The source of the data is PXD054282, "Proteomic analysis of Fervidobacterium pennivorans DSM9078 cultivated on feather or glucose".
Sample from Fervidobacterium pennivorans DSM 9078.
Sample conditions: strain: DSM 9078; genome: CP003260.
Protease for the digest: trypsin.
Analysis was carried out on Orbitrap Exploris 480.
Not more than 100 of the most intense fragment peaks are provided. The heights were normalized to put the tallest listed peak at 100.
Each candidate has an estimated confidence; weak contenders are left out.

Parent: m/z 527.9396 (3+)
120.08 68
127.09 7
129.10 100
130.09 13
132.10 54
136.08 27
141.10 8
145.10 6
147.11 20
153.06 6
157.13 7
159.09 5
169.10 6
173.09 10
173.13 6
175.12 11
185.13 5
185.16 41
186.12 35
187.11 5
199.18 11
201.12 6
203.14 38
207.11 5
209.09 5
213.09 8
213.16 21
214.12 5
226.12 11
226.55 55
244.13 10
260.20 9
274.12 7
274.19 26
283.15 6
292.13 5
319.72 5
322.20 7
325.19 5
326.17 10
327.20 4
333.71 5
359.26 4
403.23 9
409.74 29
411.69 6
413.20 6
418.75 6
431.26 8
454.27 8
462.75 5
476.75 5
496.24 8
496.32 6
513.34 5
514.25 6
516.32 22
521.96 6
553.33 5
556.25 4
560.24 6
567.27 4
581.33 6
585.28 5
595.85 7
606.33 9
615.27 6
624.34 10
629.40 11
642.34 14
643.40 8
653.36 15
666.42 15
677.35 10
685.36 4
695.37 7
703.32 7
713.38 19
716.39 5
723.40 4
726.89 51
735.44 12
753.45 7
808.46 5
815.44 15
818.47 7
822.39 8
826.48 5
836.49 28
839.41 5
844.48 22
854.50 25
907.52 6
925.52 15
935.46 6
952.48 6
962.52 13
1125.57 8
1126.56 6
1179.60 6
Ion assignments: 120.08 imm(F); 129.10 y1-H2O; 130.09 y1-NH3; 136.08 imm(Y); 147.11 y1; 186.12 a2; 214.12 b2; 260.20 y2; 322.20 y5++; 359.26 y3; 496.32 y4; 643.40 y5; 815.44 y7; 962.52 y8; 1125.57 y9
Leading candidate: NVDKYFGDFHVLK (confidence 99%)
Chemical formula: C75H108N18O20
Mass error: -1.1 ppm
Matched intensity: 26%
Source protein: Spermidine/putrescine import ATP-binding protein PotA (potA, H9U9X7)
Protein positions: 10-22
Protein's organism: Fervidobacterium pennivorans
Cleavage: one end was not made by the enzyme
Order not shown by the fragments: N1-V2, D3-K4, G7-D8